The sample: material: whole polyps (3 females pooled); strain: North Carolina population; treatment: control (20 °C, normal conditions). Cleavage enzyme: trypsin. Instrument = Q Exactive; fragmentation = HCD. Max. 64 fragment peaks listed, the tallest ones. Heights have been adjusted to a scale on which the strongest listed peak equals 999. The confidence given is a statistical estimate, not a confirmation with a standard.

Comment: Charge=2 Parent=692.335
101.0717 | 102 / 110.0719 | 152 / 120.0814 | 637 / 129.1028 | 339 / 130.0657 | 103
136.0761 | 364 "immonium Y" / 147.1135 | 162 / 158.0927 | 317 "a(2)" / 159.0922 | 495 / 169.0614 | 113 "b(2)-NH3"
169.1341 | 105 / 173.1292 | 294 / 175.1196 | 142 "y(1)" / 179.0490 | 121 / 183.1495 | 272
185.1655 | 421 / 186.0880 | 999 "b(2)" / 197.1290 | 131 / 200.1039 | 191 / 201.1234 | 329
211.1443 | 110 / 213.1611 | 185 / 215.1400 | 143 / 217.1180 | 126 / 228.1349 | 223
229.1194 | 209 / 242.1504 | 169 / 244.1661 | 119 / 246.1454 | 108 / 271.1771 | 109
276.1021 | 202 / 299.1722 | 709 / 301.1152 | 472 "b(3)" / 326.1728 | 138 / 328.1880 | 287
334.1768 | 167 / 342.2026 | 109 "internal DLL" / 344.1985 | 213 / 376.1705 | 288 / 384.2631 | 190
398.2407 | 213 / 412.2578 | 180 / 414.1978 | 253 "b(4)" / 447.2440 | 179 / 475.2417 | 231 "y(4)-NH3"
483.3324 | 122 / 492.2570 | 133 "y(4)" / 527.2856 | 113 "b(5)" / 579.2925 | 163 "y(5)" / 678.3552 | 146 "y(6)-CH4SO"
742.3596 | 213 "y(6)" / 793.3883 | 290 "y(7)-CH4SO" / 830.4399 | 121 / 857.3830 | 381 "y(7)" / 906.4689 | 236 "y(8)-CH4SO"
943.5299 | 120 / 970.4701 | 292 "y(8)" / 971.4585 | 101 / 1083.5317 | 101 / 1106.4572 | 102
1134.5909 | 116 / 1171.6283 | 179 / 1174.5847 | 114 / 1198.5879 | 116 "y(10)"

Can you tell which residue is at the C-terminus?
Residue: arginine (R).

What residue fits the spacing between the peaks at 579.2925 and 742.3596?
The gap amounts to 163.0671; the matching residue is tyrosine (Y) at residue mass 163.0633.

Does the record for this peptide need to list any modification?
Yes, it carries oxidation on M11.

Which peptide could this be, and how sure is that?
1. NADLLDYSGLM[+15.9949]R (secure)

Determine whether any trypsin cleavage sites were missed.
No.

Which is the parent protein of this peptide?
GH18 domain-containing protein (NEMVEDRAFT_v1g171613, A7SKK4), residues 350 to 361.